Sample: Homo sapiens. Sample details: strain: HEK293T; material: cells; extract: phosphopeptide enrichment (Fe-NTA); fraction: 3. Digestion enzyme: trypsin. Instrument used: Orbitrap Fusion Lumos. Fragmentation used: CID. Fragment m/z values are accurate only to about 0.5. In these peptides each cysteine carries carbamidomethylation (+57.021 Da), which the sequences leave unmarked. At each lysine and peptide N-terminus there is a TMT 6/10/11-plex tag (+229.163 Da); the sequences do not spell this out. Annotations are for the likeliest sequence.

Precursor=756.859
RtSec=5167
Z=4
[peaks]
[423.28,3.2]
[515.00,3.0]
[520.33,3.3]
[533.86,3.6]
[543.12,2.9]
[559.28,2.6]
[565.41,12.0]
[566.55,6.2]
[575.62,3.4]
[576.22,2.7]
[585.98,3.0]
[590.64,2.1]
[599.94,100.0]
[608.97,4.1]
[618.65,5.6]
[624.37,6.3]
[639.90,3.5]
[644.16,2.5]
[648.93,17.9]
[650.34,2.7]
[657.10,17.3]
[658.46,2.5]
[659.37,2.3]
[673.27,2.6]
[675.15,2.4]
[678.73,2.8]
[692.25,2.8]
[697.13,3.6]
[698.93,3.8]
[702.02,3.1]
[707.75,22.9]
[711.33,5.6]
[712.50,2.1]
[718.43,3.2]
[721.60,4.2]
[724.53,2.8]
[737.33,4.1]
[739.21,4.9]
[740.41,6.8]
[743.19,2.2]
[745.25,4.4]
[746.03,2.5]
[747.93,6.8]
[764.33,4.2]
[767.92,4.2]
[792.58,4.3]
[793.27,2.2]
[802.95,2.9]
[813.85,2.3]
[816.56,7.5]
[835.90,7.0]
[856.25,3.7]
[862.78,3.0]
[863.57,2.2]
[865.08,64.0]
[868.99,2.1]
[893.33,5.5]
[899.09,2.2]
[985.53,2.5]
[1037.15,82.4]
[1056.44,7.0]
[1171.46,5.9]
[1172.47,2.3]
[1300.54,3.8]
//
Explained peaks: 520.33 -> y4 | 764.33 -> y6 +DE | 893.33 -> y7 +E | 1056.44 -> y8 +Y | 1171.46 -> y9 +D | 1300.54 -> y10 +E | 767.92 -> y12++ +PH | 865.08 -> y14++ +PP | 559.28 -> b3 +ISE | 565.41 -> b8++ | 648.93 -> b9++ +S[Phospho] | 657.10 -> b15+++ | 599.94 -> b9-H3PO4++ | 813.85 -> b13-H3PO4++ | 1172.47 -> y9 isotope
Best hit: ISESVLRDS[Phospho]PPPHEDYEDEVFVR
Confidence: strong
PTMs: phosphorylation on S9
Chemical formula: C127[13C]4H200N32[15N]O47P
Matched intensity: 48%
From protein: Protein Shroom3 (SHROOM3, Q8TF72)
Species: Homo sapiens
Neutral mass: 3023.407 Da
Stretches of unproven order: I1-E3, S4-D8, P12-H13, D18-E19, V20-R23